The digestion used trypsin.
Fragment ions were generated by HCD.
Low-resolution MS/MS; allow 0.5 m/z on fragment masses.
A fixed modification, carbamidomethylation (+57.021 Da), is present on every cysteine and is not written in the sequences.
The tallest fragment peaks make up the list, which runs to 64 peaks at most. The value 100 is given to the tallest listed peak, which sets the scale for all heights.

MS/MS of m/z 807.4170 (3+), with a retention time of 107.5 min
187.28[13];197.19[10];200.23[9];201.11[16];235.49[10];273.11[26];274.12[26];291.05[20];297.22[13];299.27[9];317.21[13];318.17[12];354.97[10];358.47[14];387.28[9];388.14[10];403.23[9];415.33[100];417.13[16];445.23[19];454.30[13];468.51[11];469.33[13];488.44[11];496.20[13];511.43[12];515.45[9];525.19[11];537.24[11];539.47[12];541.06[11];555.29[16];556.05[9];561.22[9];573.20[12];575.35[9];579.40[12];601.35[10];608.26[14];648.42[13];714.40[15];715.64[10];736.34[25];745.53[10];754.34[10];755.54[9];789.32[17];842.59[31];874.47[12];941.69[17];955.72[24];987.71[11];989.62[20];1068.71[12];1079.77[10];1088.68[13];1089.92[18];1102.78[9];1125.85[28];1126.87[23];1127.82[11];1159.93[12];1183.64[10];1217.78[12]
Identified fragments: y4 468.51, y5 555.29, y8 842.59, y9 955.72, y10 1068.71, y11 1125.85, b6 714.40, b12++ 648.42, y2-H2O 200.23, y11 iso1 1126.87
Shortlist:
#1 ICPIETPEGANIGLISSLSSYAK [90%]
PTMs: only the fixed ones; Molecular formula: C106H174N26O36S; Monoisotopic mass: 2419.2305 Da; Precursor mass error: -0.5 ppm; Intensity explained: 19%; Backbone bonds with an ion: 7 of 22; Source protein: DNA-directed RNA polymerase subunit beta (rpoB, Q9RVV9); Location: 467-489; Protein's organism: Deinococcus radiodurans; Order taken from the database: I1-T6, P7-I12, S16-L18, S20-K23